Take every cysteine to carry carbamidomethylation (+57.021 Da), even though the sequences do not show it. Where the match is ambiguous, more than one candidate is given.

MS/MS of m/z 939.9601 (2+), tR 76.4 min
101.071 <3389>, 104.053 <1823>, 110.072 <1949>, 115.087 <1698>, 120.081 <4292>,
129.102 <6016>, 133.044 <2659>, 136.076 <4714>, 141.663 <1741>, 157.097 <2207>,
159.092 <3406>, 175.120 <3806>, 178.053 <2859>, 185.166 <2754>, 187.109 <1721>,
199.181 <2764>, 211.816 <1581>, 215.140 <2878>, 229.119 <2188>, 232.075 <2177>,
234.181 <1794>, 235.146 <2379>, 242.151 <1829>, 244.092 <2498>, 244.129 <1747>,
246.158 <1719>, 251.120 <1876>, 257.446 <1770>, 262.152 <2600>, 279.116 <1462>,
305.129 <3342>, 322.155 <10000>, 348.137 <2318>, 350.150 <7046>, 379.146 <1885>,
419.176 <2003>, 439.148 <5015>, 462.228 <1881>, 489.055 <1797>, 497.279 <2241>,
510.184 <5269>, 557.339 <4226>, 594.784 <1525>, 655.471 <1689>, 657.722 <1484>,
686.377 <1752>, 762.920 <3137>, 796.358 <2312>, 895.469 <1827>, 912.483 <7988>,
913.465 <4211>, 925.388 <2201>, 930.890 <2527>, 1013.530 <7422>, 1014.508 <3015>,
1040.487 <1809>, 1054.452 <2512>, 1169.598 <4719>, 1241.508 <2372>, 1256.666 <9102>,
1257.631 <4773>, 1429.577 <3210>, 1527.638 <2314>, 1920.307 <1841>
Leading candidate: MFCAISGVTPEEPVVSR
Estimated confidence: firm, 99%
Also possible: n/a
Modified residues: only the fixed ones
Theoretical neutral mass: 1877.9016 Da
Explained intensity: 35%
Bonds covered: 11 of 16
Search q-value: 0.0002
Measured neutral mass: 1877.906 Da
Order not shown by the fragments: M1-F2, G7-V8, P10-E11, P13-V15
What each peak is: imm. M 104.053 | imm. F 120.081 | imm. C(cam) 133.044 | y1 175.120 | SGV internal 244.129 | a2 251.120 | y2 262.152 | b2 279.116 | FCA internal 379.146 | b3 439.148 | b4 510.184 | y5 557.339 | y6 686.377 | y8-NH3 895.469 | y8 912.483 | y9 1013.530 | y11 1169.598 | y12 1256.666

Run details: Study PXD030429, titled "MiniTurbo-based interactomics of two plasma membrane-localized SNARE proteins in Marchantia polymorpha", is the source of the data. The material is from Marchantia polymorpha. The digesting enzyme was trypsin. Spectra were acquired by HCD fragmentation; the instrument was Q Exactive.